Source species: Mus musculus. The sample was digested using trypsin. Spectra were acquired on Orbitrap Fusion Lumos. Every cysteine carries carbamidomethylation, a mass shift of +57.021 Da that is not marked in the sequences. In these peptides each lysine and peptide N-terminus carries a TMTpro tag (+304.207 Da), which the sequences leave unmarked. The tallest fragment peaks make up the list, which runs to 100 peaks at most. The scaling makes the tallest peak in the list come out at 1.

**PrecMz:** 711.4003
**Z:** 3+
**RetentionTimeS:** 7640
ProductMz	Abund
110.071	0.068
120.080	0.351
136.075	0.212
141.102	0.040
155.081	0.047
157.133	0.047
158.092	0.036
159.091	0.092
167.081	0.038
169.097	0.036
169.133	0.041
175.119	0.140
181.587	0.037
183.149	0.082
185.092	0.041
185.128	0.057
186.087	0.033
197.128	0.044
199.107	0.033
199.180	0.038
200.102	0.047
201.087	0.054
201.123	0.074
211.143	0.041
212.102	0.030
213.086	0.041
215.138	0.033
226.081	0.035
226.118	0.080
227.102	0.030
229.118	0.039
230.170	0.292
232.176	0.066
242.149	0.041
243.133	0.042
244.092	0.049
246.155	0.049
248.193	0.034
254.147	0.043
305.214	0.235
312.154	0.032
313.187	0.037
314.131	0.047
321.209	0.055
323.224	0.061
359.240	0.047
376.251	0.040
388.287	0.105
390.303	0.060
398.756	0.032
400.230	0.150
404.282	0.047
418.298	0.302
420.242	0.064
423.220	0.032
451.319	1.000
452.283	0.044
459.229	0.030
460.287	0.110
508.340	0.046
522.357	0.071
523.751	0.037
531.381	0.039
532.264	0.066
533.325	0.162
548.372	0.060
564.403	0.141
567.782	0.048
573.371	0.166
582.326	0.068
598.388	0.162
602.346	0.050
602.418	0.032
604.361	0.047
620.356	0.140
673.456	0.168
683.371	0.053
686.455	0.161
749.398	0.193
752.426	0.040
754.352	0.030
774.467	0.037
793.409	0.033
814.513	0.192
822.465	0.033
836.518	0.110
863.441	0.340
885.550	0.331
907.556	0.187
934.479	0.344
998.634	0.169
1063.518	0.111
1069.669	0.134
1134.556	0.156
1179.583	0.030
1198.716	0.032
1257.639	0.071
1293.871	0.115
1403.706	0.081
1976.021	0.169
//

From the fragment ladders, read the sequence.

The precursor's neutral mass is 2131.179 Da, given m/z 711.4003 and charge 3+.

For the y series, read from the C-terminus and start from water plus a proton (19.018):
y1 175.119: +156.101 = R
y2 246.155: +71.036 = A
y3 359.240: +113.085 = L/I
y4 460.287: +101.047 = T
y5 573.371: +113.084 = L/I
y6 686.455: +113.084 = L/I
y7 814.513: +128.058 = Q
y8 885.550: +71.037 = A
y9 998.634: +113.084 = L/I
y10 1069.669: +71.035 = A
y11 1198.716: +129.047 = E
Gap between the last y ion and the whole peptide (MH+): 933.47 = residues not identified by this step

b ladder, starting at 1.007 for a proton, read from the N-terminus:
b1 418.298: +417.291 = L/I with the terminal +304.21
b2 533.325: +115.027 = tentatively D
b3 620.356: +87.031 = S
b4 749.398: +129.042 = E
b5 863.441: +114.043 = N
b6 934.479: +71.038 = A
b7 1063.518: +129.039 = E
b8 1134.556: +71.038 = A

Result: L<115.027>SENAEALAQLLTLAR, incomplete where a mass is shown. Mass does not tell L from I, so L stands for either.

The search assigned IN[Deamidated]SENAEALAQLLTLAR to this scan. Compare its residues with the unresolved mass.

115.027: N[Deamidated], 115.027 by calculation
Calculated mass 2131.181 Da; observed 2131.179 Da.

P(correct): 0.99
Peak assignments:
m/z 175.119: y(1)
m/z 246.155: y(2)
m/z 359.240: y(3)
m/z 460.287: y(4)
m/z 573.371: y(5)
m/z 686.455: y(6)
m/z 814.513: y(7)
m/z 885.550: y(8)
m/z 998.634: y(9)
m/z 1069.669: y(10)
m/z 1198.716: y(11)
m/z 418.298: b(1)
m/z 533.325: b(2)
m/z 620.356: b(3)
m/z 749.398: b(4)
m/z 863.441: b(5)
m/z 934.479: b(6)
m/z 1063.518: b(7)
m/z 1134.556: b(8)
m/z 158.092: y(1)-NH3
m/z 398.756: y(7)-H2O++
m/z 602.346: b(3)-H2O
m/z 390.303: a(1)
m/z 313.187: int LAQ
m/z 305.214: intact tag